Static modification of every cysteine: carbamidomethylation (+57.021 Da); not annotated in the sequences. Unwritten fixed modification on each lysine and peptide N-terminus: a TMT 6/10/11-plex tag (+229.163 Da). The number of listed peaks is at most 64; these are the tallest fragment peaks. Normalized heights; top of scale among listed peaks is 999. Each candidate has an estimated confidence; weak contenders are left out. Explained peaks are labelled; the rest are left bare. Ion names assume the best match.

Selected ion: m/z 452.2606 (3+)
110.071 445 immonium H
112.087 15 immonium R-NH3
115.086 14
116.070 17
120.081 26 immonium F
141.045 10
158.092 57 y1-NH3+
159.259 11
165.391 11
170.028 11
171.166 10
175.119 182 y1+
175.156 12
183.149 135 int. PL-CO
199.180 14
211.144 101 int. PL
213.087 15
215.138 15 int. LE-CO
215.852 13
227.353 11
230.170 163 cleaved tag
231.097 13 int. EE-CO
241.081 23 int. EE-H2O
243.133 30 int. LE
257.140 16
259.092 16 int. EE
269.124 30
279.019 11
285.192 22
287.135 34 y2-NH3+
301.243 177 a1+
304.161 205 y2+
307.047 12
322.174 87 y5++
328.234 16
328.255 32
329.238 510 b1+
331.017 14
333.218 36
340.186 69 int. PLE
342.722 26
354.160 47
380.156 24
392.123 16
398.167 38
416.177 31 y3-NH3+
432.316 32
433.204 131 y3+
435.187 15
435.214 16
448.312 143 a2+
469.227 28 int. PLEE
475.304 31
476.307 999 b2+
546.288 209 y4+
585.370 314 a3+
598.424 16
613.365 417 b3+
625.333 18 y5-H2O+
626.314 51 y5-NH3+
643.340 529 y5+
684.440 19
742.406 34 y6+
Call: VFHVPLEER, secure, 99%
Chemical formula: C60[13C]4H100N15[15N]O16
Share of listed intensity explained: 89%
Protein: Vigilin (Hdlbp, Q8VDJ3)
Protein's organism: Mus musculus
Residues the ladder does not order: none

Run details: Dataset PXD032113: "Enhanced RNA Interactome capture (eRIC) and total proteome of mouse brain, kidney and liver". Source species: Mus musculus. Experimental condition: strain: C57BL/6J; genotype: wild type. The proteins were cleaved with trypsin. Instrument used: Orbitrap Fusion Lumos.